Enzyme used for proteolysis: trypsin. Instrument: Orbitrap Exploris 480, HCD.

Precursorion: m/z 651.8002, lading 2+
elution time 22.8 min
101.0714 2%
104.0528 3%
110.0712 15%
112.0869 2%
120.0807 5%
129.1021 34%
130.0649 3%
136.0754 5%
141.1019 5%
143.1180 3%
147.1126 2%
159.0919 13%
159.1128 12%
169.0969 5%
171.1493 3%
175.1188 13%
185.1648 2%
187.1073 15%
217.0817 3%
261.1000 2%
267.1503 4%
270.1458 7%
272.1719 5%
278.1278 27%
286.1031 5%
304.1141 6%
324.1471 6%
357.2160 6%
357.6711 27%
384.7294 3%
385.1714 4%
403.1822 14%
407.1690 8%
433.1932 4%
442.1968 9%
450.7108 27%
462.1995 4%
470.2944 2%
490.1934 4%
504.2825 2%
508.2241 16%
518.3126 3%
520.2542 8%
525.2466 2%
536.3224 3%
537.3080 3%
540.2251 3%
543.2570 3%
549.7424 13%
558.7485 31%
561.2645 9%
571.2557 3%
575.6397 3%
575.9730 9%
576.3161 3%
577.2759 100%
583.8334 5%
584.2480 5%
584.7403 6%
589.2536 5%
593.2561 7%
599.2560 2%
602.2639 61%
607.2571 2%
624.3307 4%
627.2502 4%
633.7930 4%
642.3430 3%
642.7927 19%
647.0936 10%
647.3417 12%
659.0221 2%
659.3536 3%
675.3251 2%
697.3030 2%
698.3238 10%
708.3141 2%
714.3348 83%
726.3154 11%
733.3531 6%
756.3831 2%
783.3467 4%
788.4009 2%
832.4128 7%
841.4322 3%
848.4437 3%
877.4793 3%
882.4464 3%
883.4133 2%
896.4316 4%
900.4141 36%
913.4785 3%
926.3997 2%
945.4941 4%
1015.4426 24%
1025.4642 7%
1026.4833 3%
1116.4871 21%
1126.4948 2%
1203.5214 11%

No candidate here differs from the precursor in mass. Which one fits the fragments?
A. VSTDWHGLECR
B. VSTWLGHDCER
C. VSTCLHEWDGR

A

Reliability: 99%
Interpreted peaks: 175.1188 -> y1; 278.1278 -> y2; 407.1690 -> y3; 520.2542 -> y4; 577.2759 -> y5; 714.3348 -> y6; 357.6711 -> y6++; 900.4141 -> y7; 450.7108 -> y7++; 1015.4426 -> y8; 508.2241 -> y8++; 1116.4871 -> y9; 558.7485 -> y9++; 1203.5214 -> y10; 602.2639 -> y10++; 187.1073 -> b2; 403.1822 -> b4; 726.3154 -> b6; 783.3467 -> b7; 896.4316 -> b8; 1025.4642 -> b9; 261.1000 -> y2-NH3; 697.3030 -> y6-NH3; 442.1968 -> y7-NH3++; 549.7424 -> y9-H2O++; 593.2561 -> y10-H2O++; 169.0969 -> b2-H2O; 270.1458 -> b3-H2O; 385.1714 -> b4-H2O; 571.2557 -> b5-H2O; 708.3141 -> b6-H2O; 159.1128 -> a2; 698.3238 -> a6; 642.7927 -> prec-H2O++; 217.0817 -> internal TD; 286.1031 -> internal STD-H2O; 304.1141 -> internal STD; 324.1471 -> internal WH; 490.1934 -> internal STDW; 110.0712 -> imm(H); 112.0869 -> imm(R-NH3); 159.0919 -> imm(W)